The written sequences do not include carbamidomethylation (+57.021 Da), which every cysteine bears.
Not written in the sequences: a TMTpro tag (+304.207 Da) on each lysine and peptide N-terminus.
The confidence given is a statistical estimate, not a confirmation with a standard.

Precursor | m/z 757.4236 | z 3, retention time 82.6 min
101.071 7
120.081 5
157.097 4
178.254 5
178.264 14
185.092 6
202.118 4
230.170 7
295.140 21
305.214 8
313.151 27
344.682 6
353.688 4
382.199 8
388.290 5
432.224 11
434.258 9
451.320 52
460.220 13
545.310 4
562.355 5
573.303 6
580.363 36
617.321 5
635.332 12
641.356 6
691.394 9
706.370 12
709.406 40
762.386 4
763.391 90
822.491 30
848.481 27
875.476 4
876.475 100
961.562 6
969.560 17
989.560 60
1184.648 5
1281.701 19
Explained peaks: 451.320 y_1 +K, 580.363 y_2 +E, 709.406 y_3 +E, 822.491 y_4 +L, 969.560 y_5 +F, 1184.648 y_7 +SQ, 1281.701 y_8 +P, 641.356 y_8++, 434.258 b_1 +E, 635.332 b_4 +GGS, 706.370 b_5 +A, 763.391 b_6 +G, 876.475 b_7 +L, 989.560 b_8 +I, 562.355 y_2-H2O, 691.394 y_3-H2O, 617.321 b_4-H2O, 848.481 a_7, 961.562 a_8, 157.097 int(PS-CO), 185.092 int(PS), 295.140 int(PSQ-H2O), 313.151 int(PSQ), 460.220 int(PSQF), 573.303 int(PSQFL), 101.071 imm(Q), 120.081 imm(F), 305.214 tag ion
Putative peptide: EGGSAGLIPSQFLEEK, probability 99%
Modifications: only the fixed ones
Molecular formula: C89[13C]14H166N20[15N]4O32
Calculated monoisotopic mass: 2269.2451 Da
Bonds covered: 12 of 15
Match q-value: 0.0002
Precursor neutral mass: 2269.249 Da
Residues the ladder does not order: G2-S4, S10-Q11

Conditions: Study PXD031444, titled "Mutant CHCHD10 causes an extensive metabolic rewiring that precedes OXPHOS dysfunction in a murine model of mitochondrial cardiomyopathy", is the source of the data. The biological material was derived from Mus musculus. Sample details: material: heart. Enzyme: trypsin. MS/MS on Orbitrap Fusion Lumos, fragmentation by HCD.